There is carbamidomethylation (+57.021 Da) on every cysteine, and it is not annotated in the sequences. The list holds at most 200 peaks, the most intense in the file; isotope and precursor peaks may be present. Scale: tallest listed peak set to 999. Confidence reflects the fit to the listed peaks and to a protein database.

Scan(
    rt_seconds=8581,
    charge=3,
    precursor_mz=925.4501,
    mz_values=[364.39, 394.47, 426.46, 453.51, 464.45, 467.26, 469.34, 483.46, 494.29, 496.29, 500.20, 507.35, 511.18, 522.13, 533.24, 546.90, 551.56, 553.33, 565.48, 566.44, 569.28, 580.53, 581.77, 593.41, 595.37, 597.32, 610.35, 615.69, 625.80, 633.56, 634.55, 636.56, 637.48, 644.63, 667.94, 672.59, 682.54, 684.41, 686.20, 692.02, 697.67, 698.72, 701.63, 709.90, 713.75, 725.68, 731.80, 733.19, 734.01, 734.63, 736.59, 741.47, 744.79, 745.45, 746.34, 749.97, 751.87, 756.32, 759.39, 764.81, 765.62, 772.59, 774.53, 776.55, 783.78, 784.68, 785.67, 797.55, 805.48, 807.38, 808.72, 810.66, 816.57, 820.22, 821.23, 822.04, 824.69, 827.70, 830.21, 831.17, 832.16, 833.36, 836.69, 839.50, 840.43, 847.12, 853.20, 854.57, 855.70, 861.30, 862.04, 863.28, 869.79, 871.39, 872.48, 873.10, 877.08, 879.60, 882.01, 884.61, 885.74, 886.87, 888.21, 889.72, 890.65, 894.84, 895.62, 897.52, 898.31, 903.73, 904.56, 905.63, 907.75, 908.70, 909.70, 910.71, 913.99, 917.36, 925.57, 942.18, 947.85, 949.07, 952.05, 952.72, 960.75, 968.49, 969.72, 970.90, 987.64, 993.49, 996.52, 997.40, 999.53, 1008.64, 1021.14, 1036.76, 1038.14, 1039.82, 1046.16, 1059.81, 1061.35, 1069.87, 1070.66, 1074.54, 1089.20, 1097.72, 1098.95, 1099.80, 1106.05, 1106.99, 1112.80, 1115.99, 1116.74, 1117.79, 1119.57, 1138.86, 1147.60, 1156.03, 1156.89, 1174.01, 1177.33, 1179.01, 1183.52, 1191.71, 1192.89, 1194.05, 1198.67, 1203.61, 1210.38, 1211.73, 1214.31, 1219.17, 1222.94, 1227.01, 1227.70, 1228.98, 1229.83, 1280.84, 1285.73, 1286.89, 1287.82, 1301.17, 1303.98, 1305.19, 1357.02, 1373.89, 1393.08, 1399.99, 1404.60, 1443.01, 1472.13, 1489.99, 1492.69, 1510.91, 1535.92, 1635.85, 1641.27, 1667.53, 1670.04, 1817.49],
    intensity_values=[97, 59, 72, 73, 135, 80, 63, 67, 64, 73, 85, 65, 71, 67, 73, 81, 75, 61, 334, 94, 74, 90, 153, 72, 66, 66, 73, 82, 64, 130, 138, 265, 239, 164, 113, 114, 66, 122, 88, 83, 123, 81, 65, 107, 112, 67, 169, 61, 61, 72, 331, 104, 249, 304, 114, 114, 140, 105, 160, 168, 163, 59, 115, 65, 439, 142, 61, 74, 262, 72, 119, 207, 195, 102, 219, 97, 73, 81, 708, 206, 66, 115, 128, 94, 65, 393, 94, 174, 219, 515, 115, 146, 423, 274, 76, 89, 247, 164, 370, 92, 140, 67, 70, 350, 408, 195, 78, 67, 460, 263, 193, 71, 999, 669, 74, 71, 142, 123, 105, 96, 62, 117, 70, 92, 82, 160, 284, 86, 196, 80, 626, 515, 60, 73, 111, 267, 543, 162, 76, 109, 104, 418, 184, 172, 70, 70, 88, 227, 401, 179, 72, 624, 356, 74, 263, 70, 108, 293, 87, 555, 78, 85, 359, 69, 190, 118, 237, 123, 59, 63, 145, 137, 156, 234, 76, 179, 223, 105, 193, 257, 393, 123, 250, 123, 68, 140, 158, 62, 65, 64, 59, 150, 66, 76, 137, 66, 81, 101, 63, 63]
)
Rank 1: TLGEYHGYDPGIN[+0.9840]AGIFNAFATAAFR
Reliability: 55%
Other contenders: TLGEYHGYDPGINAGIFN[+0.9840]AFATAAFR (30%)
From protein: Peroxidasin homolog (PXDN, Q92626)
Position in protein: 1046-1071
Observed mass: 2773.328 Da
Fragment matches for the leading candidate: y4 = 464.45 | y5 = 565.48 | y5 iso1 = 566.44 | y6 = 636.56 | b6 = 701.63 | y14 2+ = 736.59 | b14 2+ = 745.45 | y7 = 783.78 | y7 iso1 = 784.68 | y8-H2O = 836.69 | b19 2+ = 996.52 | b9 = 1036.76 | y10 = 1115.99 | y11 = 1228.98 | y24 2+ = 1280.84 | b12 = 1303.98 | y13 = 1357.02 | y14 = 1472.13 | b14 = 1489.99

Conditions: The sample is from Homo sapiens. The sample: material: carotid atherosclerotic plaque tissue; clinical group: carotid atherosclerosis; method: SDS-PAGE in-gel tryptic digest, label-free LC-MS/MS; fraction: gel band 3. Peptides were generated by digestion with trypsin. Fragmentation type: CID. MS2 resolution: low (0.5 m/z tolerance).